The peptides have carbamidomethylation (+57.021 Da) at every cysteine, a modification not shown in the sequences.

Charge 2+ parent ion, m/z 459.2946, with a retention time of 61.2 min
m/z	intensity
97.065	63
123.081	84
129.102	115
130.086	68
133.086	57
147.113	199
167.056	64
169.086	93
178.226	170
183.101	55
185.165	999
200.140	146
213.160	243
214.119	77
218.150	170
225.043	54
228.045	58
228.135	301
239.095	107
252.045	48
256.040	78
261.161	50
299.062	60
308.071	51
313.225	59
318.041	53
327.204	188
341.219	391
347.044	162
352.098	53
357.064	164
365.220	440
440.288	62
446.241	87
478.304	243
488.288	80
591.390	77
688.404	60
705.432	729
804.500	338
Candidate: IVNLIFAK
ID confidence: 0.99
Modifications: none; Formula: C45H76N10O10; Precursor mass error: +0.1 ppm; Bond coverage: 7 of 7; Species: Plasmodium berghei; Order not shown by the fragments: none
Ions assigned: 129.10 [y1-18], 130.09 [y1-17], 147.11 [y1], 185.17 [a2], 200.14 [y2-18], 213.16 [b2], 214.12 [int(VN)], 218.15 [y2], 228.14 [int(NL)], 261.16 [int(IF)], 327.20 [b3], 341.22 [int(NLI)], 365.22 [y3], 440.29 [b4], 478.30 [y4], 488.29 [int(NLIF)], 591.39 [y5], 688.40 [y6-17], 705.43 [y6], 804.50 [y7]

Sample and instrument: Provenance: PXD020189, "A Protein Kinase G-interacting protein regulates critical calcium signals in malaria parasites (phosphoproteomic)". Source species: Plasmodium berghei ANKA. Conditions of this sample: strain: ANKA. Protease used: trypsin. Run on Orbitrap Fusion Lumos.